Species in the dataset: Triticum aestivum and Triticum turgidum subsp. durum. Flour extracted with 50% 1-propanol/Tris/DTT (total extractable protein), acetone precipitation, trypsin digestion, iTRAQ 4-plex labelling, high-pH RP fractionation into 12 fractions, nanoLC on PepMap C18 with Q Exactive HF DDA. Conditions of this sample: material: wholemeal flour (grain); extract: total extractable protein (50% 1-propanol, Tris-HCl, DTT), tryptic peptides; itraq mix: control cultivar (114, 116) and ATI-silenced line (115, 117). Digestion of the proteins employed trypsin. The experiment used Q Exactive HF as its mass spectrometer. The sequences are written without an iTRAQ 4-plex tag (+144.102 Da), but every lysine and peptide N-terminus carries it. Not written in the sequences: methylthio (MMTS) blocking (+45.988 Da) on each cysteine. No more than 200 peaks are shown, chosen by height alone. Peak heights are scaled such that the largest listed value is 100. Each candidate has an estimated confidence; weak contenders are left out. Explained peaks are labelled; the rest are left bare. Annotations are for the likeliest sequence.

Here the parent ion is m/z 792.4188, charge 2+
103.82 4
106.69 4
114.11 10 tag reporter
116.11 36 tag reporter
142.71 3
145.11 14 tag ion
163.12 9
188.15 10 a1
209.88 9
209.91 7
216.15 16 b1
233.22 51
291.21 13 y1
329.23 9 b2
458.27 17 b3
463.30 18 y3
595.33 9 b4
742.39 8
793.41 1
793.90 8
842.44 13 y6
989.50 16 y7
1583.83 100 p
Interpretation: AIEHFTYDTAK (99%)
Monoisotopic mass: 1582.8235 Da | Explained intensity: 73% | Bond coverage: 7 of 10 | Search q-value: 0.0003